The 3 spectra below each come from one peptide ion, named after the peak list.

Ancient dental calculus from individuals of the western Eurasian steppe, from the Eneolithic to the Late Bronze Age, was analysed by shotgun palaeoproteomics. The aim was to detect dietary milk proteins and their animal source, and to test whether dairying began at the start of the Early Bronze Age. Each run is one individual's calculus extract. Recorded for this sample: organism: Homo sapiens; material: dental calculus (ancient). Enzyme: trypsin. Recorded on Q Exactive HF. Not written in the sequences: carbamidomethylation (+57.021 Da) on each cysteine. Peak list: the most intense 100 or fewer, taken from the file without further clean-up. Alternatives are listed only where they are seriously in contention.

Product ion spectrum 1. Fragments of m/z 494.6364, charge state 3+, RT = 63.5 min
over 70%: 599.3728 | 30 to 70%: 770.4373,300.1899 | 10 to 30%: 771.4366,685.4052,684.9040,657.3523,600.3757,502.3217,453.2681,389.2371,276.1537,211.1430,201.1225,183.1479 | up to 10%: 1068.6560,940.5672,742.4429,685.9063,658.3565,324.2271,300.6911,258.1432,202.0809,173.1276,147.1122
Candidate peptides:
* ISNVKDLLPLLEK, confident, 99%
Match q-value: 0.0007; Residues whose order the peaks leave open: N3-V4
Peak labels: y1 at 147.1122, a2 at 173.1276, int LP-CO at 183.1479, b2 at 201.1225, int SN at 202.0809, int LP at 211.1430, y2-H2O at 258.1432, y2 at 276.1537, y5^2+ at 300.1899, y5^2+ isotope at 300.6911, int LLP at 324.2271, y3 at 389.2371, int PLLE at 453.2681, y4 at 502.3217, y5 at 599.3728, y5 isotope at 600.3757, b6 at 657.3523, b6 isotope at 658.3565, y12^2+ at 684.9040, y12^2+ isotope at 685.4052, y12^2+ 2nd isotope at 685.9063, a7 at 742.4429, b7 at 770.4373, b7 isotope at 771.4366, y8 at 940.5672, y9 at 1068.6560

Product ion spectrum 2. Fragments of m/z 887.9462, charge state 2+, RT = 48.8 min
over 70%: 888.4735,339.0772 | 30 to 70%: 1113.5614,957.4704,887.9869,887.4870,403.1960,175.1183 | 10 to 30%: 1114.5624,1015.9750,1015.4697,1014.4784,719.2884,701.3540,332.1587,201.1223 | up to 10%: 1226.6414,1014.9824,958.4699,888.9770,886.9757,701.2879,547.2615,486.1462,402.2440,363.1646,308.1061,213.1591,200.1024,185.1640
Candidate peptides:
* AQYWLGVGAQPSDQVR, confident, 99%
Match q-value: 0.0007; Residues whose order the peaks leave open: A1-Q2, G6-V7, G8-Q10, P11-D13, Q14-V15
Peak labels: y1 at 175.1183, b2 at 200.1024, b3 at 363.1646, y3 at 402.2440, y6 at 701.3540, y9 at 957.4704, y9 isotope at 958.4699, y11 at 1113.5614, y11 isotope at 1114.5624, y12 at 1226.6414

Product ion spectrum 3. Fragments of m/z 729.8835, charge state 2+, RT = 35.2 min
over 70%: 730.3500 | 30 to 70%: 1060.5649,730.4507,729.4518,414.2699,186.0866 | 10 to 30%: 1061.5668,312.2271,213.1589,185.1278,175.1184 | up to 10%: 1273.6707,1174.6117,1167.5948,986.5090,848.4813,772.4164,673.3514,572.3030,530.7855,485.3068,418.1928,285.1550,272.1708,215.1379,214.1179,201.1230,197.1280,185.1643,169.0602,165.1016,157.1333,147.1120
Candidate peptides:
* GQVNPDYSLAPVAK, confident, 99%
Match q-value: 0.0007; Residues whose order the peaks leave open: G1-Q2, P5-D6, Y7-L9, P11-A13
Peak labels: y1 at 147.1120, int LA-CO at 157.1333, b2-NH3 at 169.0602, int LA at 185.1278, b2 at 186.0866, int PV at 197.1280, y2-NH3 at 201.1230, int VN at 214.1179, b3 at 285.1550, y4 at 414.2699, y5 at 485.3068, y10^2+ at 530.7855, y8 at 848.4813, y10 at 1060.5649, y10 isotope at 1061.5668, y11 at 1174.6117, y12 at 1273.6707